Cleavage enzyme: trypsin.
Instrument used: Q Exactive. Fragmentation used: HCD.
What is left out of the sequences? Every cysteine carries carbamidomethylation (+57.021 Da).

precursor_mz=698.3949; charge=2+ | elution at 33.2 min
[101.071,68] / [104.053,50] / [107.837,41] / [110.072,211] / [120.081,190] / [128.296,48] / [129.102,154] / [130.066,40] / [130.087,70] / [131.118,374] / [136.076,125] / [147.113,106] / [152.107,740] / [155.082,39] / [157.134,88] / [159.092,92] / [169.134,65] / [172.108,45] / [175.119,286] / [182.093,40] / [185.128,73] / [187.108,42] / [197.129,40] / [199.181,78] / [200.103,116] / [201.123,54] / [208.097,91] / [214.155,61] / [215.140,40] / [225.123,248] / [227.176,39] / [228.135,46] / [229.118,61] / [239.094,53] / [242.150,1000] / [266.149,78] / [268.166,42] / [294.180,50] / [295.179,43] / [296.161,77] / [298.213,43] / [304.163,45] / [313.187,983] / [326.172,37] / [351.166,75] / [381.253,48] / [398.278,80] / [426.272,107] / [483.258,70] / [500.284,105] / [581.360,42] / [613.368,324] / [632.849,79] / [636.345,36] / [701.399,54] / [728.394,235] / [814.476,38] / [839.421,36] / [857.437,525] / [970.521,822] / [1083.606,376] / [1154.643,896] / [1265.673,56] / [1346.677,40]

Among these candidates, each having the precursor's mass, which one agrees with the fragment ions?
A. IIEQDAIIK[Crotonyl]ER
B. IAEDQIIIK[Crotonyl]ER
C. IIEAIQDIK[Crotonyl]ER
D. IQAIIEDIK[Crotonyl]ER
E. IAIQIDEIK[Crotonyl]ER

D fits best. In terms of matched b and y ions, the counts are 5 for A, 5 for B, 6 for C, 12 for D and 9 for E.

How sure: high
Identified fragments:
- 175.119: y1
- 304.163: y2
- 500.284: y3
- 613.368: y4
- 728.394: y5
- 857.437: y6
- 970.521: y7
- 1083.606: y8
- 1154.643: y9
- 242.150: b2
- 313.187: b3
- 426.272: b4
- 483.258: y3-NH3
- 839.421: y6-H2O
- 1265.673: y10-NH3
- 632.849: y10-H2O^2
- 225.123: b2-NH3
- 295.179: b3-H2O
- 296.161: b3-NH3
- 214.155: a2
- 398.278: a4
- 157.134: int AI-CO
- 172.108: int QA-CO
- 185.128: int AI
- 199.181: int II-CO
- 200.103: int QA
- 201.123: int DI-CO
- 227.176: int II
- 229.118: int DI
- 298.213: int AII
- 326.172: int K[Crotonyl]E
- 101.071: Imm-Q